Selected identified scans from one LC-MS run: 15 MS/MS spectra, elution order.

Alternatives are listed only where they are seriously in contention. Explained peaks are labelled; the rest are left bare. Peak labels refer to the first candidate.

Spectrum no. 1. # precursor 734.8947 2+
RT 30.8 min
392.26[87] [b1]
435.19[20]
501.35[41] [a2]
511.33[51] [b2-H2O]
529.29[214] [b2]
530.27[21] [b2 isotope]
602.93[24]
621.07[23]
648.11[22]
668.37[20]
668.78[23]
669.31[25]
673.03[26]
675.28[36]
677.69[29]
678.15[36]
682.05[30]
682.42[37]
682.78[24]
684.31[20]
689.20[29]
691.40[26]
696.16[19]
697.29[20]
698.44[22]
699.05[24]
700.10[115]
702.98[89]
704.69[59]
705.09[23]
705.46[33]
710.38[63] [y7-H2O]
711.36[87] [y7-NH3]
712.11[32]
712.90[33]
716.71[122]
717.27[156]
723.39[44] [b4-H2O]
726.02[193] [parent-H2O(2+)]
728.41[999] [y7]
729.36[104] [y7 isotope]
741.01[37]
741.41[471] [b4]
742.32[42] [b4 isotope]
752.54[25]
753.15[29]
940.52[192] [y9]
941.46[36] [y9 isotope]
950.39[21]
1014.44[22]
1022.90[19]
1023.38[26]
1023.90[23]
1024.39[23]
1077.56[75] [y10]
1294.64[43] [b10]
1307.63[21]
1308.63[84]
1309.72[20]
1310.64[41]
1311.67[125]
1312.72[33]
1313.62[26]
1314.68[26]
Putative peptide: (+304.21)-SHPDPAGTQVR [90%]

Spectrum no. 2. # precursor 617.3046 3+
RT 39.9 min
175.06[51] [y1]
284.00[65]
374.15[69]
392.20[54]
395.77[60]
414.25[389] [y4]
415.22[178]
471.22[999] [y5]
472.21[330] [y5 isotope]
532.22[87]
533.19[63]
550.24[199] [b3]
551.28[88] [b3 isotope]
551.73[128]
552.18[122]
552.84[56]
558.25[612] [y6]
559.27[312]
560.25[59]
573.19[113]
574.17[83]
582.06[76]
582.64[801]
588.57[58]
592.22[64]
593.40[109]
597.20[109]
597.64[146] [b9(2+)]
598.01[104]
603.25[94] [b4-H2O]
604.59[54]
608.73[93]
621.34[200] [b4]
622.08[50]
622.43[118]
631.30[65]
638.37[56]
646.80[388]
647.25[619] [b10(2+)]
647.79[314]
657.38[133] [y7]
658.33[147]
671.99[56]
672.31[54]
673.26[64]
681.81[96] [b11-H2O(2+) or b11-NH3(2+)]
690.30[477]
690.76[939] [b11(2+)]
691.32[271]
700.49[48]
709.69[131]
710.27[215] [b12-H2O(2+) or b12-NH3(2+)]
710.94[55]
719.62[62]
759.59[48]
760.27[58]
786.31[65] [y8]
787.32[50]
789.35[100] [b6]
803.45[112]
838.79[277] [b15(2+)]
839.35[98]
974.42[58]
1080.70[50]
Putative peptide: (+304.21)-GSTAPADC(+57.02)EVSGPAAR [99%]

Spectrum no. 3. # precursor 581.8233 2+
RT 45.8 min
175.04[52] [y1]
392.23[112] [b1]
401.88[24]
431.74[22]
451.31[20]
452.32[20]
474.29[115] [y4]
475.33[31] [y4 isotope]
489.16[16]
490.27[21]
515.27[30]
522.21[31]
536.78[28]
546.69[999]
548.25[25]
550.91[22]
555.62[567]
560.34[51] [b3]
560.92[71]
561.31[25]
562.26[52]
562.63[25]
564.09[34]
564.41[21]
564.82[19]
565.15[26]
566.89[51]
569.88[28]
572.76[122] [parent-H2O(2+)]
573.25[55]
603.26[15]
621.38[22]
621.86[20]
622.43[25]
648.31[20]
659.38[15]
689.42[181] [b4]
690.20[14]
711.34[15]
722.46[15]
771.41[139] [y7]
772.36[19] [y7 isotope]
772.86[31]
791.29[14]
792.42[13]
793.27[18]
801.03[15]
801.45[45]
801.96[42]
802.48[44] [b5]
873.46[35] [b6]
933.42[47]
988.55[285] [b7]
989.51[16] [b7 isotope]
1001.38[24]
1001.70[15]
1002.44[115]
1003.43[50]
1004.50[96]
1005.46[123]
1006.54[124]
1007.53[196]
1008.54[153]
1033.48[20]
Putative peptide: (+304.21)-SPAELADR [99%]

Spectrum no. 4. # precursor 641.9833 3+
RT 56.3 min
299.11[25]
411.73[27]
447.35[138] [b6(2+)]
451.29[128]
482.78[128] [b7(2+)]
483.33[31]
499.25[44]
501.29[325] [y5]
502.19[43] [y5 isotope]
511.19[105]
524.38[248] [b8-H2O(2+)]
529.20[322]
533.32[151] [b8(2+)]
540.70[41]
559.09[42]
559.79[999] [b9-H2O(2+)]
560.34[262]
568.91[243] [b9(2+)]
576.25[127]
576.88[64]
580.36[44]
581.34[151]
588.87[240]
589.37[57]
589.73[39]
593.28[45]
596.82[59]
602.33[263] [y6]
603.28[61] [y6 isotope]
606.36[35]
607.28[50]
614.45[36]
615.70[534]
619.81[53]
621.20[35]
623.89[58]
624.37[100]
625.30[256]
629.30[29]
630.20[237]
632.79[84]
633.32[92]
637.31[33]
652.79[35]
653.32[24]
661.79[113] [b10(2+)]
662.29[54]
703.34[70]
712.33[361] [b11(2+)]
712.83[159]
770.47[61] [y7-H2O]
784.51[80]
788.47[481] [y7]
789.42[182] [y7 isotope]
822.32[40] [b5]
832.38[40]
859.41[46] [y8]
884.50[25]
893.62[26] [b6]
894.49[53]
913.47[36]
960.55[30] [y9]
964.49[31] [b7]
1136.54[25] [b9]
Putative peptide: (+304.21)-SDDAEAATAWTPATGR [90%]

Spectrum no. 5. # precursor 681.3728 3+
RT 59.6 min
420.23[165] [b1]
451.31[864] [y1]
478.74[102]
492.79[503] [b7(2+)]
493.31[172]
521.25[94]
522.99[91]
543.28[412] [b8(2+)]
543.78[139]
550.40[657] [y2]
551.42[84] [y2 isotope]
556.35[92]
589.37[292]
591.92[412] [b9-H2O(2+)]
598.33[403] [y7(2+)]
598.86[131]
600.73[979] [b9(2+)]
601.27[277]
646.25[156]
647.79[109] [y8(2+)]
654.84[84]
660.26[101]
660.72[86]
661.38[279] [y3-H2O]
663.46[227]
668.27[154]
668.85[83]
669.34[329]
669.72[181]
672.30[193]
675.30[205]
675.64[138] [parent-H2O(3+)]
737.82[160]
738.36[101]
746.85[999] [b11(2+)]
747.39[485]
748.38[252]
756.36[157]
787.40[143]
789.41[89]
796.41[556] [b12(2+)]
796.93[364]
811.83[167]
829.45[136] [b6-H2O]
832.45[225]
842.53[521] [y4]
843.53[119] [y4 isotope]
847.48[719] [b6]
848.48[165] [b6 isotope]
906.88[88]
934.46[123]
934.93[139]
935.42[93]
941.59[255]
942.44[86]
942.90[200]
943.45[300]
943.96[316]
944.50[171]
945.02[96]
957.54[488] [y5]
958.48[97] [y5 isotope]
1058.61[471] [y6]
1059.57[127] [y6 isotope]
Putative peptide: (+304.21)-DLGGTVHTDYEVK(+304.21) [99%]

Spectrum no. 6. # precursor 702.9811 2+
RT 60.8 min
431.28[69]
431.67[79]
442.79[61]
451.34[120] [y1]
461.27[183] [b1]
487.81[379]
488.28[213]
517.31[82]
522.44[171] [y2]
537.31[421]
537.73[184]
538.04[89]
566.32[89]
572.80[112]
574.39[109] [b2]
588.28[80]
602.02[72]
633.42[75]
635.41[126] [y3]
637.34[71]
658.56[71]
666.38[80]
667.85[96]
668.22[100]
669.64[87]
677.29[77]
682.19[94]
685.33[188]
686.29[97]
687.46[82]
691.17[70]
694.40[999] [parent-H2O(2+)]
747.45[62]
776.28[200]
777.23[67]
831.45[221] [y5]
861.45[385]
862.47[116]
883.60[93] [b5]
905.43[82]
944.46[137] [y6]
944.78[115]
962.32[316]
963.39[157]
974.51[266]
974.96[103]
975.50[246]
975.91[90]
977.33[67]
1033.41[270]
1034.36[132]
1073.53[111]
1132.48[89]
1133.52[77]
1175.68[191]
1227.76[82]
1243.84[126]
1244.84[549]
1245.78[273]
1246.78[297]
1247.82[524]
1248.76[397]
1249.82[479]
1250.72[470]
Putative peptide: (+304.21)-RLPVIAK(+304.21) [90%]

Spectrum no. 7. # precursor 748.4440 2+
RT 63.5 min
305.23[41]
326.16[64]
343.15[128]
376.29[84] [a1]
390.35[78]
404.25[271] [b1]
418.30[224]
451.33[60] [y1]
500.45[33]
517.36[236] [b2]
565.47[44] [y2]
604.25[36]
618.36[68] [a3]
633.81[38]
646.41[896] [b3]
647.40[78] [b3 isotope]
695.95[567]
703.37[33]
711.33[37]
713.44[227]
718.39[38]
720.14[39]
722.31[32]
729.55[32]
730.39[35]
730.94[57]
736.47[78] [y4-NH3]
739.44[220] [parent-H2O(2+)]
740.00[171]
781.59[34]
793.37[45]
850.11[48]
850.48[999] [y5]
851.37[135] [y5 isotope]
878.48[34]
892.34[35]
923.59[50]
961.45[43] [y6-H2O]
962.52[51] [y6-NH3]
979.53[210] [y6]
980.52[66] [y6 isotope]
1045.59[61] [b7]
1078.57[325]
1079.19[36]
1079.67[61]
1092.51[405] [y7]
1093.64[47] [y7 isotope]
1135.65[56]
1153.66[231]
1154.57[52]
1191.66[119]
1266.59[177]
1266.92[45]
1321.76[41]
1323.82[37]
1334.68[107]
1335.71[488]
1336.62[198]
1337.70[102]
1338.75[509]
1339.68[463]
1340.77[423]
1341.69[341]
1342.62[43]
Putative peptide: (+304.21)-VLEPGMNK(+304.21) [98%]

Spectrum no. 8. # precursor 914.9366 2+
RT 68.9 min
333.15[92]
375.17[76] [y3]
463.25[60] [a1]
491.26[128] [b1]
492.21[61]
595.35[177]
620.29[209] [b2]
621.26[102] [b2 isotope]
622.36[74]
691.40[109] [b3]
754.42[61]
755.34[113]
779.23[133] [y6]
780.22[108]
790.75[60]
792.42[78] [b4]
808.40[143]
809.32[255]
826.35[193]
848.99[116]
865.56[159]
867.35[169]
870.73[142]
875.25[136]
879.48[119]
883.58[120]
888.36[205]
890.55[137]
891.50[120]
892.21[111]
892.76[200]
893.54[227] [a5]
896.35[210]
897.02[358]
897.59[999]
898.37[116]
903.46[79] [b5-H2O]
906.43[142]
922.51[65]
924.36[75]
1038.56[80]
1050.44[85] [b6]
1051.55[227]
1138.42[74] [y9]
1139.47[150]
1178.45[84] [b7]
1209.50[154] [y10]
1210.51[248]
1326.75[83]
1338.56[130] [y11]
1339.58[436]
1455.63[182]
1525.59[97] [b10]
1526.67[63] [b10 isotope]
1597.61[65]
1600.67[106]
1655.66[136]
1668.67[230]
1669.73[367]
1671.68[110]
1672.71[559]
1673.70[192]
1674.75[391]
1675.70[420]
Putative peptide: (+304.21)-WEATEEQFEAER [90%]

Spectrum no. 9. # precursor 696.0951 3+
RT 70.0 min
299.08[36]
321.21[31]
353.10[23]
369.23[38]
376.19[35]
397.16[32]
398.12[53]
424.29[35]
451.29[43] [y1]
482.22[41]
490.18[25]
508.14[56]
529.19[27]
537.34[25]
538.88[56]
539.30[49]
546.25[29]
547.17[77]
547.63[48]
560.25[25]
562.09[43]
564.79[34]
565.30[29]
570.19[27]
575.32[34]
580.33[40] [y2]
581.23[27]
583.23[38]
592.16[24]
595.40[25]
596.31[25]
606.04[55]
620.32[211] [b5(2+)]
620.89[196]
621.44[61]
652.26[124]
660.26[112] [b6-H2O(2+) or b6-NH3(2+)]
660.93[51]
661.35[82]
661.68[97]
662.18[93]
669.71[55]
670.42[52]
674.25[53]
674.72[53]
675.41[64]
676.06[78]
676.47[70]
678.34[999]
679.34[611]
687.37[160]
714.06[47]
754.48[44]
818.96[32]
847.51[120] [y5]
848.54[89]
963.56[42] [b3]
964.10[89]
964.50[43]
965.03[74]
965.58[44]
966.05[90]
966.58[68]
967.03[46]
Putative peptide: (+304.21)-K(+304.21)PELYPGIEK(+304.21) [90%]

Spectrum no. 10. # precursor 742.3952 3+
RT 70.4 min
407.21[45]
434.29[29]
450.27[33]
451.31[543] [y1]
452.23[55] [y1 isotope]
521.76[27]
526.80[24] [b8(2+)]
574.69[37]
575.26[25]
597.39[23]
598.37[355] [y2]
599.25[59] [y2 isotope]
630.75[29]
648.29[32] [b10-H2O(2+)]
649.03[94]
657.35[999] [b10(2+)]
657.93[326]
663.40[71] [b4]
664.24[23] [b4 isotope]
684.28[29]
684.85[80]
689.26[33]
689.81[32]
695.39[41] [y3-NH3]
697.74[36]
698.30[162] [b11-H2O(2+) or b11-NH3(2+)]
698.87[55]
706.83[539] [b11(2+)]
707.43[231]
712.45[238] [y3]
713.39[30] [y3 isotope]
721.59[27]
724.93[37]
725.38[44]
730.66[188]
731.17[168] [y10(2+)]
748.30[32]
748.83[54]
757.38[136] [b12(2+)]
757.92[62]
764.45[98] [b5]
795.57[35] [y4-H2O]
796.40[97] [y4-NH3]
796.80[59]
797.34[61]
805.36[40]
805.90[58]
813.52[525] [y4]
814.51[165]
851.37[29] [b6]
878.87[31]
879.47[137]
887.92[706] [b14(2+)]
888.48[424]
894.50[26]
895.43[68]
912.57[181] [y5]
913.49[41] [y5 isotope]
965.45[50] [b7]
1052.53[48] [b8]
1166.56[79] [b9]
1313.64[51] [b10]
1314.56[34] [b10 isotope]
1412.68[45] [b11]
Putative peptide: (+304.21)-EGTATSNSNFVTNFK(+304.21) [99%]

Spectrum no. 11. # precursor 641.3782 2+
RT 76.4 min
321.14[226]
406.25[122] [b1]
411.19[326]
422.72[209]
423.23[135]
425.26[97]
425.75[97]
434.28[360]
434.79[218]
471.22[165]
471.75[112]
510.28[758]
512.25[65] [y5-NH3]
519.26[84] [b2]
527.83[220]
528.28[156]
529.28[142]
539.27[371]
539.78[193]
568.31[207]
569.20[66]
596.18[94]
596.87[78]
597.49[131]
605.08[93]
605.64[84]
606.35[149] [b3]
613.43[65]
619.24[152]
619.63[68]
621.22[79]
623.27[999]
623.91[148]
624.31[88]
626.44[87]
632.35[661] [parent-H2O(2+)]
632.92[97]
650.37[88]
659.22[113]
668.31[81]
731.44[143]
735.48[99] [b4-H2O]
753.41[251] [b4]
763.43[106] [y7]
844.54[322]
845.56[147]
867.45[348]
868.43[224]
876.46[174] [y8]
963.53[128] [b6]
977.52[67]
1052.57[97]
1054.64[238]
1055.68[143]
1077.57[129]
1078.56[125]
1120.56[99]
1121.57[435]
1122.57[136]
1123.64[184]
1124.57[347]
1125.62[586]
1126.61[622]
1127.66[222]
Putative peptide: (+304.21)-TLSFPLSGR [90%]

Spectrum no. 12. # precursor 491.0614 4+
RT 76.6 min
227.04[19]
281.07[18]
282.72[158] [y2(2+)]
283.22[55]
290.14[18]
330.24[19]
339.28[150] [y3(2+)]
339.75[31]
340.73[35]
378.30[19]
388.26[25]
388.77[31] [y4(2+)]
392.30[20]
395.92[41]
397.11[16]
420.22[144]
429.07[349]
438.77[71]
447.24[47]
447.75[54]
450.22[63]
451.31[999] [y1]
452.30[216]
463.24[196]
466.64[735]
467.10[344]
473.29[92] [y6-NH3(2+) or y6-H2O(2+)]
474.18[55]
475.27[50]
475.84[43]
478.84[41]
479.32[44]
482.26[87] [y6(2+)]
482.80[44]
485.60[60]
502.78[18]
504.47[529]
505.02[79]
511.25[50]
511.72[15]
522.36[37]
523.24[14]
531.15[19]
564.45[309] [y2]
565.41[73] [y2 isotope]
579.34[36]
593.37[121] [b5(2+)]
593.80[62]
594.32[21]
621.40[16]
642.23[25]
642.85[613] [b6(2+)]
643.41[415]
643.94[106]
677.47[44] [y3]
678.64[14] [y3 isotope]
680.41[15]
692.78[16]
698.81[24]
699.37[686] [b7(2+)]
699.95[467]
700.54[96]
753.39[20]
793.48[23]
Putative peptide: (+304.21)-FK(+304.21)DDAVLLK(+304.21) [99%]

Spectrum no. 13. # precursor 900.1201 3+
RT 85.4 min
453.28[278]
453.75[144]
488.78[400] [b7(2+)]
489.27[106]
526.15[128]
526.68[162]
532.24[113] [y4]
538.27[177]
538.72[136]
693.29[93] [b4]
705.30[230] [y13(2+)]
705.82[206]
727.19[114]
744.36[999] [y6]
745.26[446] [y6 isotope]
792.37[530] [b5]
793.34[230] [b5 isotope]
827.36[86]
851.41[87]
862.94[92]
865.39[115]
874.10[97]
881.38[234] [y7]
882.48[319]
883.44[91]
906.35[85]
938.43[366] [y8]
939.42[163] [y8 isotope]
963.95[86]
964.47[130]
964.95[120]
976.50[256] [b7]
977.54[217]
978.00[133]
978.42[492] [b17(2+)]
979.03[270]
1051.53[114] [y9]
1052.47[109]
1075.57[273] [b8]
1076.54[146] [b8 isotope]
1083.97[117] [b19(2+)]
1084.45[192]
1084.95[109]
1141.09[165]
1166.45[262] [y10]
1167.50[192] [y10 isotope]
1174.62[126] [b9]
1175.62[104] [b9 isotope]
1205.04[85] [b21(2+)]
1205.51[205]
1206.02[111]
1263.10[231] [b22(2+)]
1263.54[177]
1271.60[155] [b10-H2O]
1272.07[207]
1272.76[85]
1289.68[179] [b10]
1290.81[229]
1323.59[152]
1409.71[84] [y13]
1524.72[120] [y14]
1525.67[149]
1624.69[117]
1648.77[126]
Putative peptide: (+304.21)-GDDTVIAVVDSGVDLGHPDLEDR [99%]

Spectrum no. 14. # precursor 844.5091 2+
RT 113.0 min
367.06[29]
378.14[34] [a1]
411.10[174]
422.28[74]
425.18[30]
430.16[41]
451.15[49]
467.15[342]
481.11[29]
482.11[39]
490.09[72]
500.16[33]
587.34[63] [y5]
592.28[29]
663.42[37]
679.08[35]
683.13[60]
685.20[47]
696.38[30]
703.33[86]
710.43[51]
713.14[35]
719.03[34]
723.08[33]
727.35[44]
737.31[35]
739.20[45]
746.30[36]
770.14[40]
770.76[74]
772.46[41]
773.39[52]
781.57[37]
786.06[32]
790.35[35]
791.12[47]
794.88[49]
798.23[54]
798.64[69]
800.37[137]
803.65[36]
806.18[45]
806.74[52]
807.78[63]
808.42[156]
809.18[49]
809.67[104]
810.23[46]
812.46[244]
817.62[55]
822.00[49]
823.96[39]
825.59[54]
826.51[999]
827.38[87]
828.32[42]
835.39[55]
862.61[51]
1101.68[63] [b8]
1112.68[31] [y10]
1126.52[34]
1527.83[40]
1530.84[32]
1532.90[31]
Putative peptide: (+304.21)-TAVLALLDLAMPR [90%]

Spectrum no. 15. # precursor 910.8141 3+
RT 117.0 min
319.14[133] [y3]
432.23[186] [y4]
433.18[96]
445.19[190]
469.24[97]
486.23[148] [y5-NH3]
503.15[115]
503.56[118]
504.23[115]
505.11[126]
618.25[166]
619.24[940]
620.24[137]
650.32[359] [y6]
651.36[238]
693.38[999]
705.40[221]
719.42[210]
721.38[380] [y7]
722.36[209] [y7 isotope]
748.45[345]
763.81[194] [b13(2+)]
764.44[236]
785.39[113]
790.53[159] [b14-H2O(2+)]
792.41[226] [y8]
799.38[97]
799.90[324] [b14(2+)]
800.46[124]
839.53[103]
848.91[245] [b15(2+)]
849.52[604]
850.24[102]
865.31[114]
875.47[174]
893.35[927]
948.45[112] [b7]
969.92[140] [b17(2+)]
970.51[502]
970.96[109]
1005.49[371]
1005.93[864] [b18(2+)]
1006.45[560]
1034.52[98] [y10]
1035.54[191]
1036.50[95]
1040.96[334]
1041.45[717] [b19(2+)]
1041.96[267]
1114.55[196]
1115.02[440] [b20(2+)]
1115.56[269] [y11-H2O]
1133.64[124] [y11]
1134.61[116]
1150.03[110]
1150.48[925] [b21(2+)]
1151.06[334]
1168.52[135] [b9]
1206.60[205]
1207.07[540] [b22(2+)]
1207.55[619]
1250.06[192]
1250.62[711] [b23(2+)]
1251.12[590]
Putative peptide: (+304.21)-ESASGIVGYATDAAVELAAFALSGR [99%]

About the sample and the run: Sampled organism(s): Streptomyces formicae. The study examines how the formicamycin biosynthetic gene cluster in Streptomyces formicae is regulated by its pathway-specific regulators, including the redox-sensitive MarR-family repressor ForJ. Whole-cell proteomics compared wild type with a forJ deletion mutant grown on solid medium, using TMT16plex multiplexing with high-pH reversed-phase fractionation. Sample conditions: material: whole-cell biomass; medium: SFM agar; time: 5 days growth. Cleaved with trypsin. Instrument and fragmentation method: Orbitrap Eclipse, CID. MS2 resolution: low (0.5 m/z tolerance).